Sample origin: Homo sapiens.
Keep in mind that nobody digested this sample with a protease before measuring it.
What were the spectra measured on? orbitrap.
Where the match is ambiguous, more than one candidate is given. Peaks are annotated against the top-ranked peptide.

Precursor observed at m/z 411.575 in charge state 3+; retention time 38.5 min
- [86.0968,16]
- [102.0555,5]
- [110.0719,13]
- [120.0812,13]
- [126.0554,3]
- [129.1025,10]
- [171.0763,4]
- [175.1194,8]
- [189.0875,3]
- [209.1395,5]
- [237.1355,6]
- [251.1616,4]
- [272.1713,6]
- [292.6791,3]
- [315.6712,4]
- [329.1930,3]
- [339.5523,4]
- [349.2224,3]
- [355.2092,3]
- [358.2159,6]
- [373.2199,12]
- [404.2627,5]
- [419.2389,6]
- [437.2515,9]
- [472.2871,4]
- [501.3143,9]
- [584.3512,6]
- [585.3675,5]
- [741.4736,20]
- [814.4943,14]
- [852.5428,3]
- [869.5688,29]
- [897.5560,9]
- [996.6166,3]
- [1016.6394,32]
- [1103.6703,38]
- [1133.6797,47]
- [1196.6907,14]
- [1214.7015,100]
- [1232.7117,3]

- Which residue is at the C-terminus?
  Arginine [R].

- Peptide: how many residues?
  Its length is 10 residues.

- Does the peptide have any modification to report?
  No reportable modification.

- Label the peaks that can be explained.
  y9 (1103.6703); y8 (1016.6394); y7 (869.5688); y6 (741.4736); Imm-L/I (86.0968); Imm-F (120.0812); y3 (373.2199); y1 (175.1194); y2 (272.1713); a1 (102.0555); y5 (585.3675); y4 (472.2871); b5-H2O++ (315.6712); y8+++ (339.5523); y7-NH3 (852.5428); y3-H2O (355.2092); prec (1232.7117); a2 (189.0875)

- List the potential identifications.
  ESFKRLVTPR 99%